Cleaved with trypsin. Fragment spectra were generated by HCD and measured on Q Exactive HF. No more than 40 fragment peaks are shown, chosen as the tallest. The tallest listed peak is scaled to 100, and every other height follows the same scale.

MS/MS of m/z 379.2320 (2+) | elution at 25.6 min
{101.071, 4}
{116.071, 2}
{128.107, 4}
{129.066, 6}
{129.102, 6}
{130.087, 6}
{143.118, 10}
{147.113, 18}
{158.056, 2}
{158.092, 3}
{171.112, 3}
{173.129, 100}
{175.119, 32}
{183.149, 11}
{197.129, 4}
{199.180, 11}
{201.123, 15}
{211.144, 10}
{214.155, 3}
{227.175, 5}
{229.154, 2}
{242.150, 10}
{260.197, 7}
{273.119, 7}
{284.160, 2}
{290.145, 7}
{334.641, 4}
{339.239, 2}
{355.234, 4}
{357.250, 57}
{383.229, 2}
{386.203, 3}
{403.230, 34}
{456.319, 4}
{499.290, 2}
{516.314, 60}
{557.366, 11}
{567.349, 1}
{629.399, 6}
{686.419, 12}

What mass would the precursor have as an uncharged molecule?
It comes to 756.449 Da, via (m/z − 1.00728) × 2.

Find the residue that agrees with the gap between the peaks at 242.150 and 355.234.
That is a gap of 113.084, so it matches leucine or isoleucine (L/I) (residue mass 113.084).

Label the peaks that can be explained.
175.119 = y1, 290.145 = y2, 403.230 = y3, 516.314 = y4, 629.399 = y5, 686.419 = y6, 129.066 = b2, 242.150 = b3, 355.234 = b4, 158.092 = y1-NH3, 273.119 = y2-NH3, 386.203 = y3-NH3, 499.290 = y4-NH3, 101.071 = a2, 214.155 = a3

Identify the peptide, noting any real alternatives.
AGILLDR
Confidence: very strong
Close rivals: nothing close

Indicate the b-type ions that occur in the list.
b2, b3 and b4.

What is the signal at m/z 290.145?
The m/z 290.145 peak is y2, meaning the last 2 residues (DR), charge 1+.

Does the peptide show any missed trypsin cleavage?
No missed sites.